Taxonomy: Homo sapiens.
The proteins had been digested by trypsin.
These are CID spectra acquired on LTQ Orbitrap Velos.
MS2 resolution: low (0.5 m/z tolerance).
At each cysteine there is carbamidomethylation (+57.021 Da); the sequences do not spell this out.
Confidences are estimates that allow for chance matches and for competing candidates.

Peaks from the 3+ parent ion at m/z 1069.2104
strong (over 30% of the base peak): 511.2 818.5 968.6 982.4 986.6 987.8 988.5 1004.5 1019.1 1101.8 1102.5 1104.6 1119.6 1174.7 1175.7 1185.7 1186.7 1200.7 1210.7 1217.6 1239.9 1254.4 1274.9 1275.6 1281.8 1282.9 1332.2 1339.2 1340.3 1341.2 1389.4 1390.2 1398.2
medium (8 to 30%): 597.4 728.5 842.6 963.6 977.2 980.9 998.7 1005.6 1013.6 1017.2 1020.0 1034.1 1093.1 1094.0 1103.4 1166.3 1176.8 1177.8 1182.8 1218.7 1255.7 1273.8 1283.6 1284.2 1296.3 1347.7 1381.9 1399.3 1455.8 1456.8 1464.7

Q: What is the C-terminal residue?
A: K, lysine.

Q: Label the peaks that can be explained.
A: 1339.2 -> y22^2, 1185.7 -> y19^2, 1398.2 -> b24^2, 1217.6 -> y10, 1210.7 -> b11, 1239.9 -> b21^2, 1004.5 -> y8, 1101.8 -> b19^2, 968.6 -> b9, 1119.6 -> y18^2, 1254.4 -> y20^2, 1005.6 -> y8 13C, 1464.7 -> b25^2, 1218.7 -> y10 13C, 1273.8 -> y21-H2O^2, 728.5 -> y6, 998.7 -> y16^2, 597.4 -> y5, 1296.3 -> b22-H2O^2

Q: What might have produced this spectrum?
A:
* EDGNILGHK(+4)LEYNYNSHNVYIMADK(+4)QK(+4)	0.99

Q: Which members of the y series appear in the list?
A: y5, y6, y8, y10, y16, y18, y19, y20 and y22.